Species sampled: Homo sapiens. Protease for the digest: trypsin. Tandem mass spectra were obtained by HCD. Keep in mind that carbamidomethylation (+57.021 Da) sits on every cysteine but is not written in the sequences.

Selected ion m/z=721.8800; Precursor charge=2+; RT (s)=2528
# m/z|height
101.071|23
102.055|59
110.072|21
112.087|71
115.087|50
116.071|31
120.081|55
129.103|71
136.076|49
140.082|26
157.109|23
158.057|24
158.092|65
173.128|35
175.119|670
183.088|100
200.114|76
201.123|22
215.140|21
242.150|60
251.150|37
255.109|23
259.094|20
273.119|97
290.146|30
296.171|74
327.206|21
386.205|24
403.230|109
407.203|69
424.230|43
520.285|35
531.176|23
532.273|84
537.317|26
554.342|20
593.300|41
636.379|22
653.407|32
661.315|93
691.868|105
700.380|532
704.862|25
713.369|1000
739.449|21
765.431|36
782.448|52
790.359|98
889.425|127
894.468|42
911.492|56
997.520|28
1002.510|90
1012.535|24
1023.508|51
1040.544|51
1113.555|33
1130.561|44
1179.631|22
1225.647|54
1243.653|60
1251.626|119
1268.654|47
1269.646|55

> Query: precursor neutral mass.
Neutral mass = 2 × (m/z − 1.00728) = 1441.745 Da.

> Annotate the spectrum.
  175.12 y1
  290.15 y2
  403.23 y3
  532.27 y4
  661.32 y5
  790.36 y6
  889.43 y7
  1002.51 y8
  1130.56 y9
  1243.65 y10
  200.11 b1
  554.34 b4
  653.41 b5
  327.21 b5++
  782.45 b6
  911.49 b7
  1040.54 b8
  1268.65 b10
  157.11 y1-H2O
  158.09 y1-NH3
  273.12 y2-NH3
  386.21 y3-NH3
  1113.56 y9-NH3
  1225.65 y10-H2O
  296.17 b2-NH3
  424.23 b3-NH3
  537.32 b4-NH3
  636.38 b5-NH3
  765.43 b6-NH3
  894.47 b7-NH3
  1023.51 b8-NH3
  1251.63 b10-NH3
  1012.54 a8
  713.37 precursor-NH3++
  242.15 IQ internal
  259.09 EE internal
  101.07 imm. Q
  102.06 imm. E
  112.09 imm. R-NH3

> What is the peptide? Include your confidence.
(carb)-RIQLVEEELDR
Estimated probability: 0.90

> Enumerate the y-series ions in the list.
y1, y2, y3, y4, y5, y6, y7, y8, y9 and y10.

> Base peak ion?
The identity of the m/z 713.369 peak is precursor-NH3++: the whole peptide after loss of ammonia.

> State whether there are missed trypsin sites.
1, on the C-terminal side of R1.

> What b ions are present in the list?
b1, b4, b5, b6, b7, b8 and b10.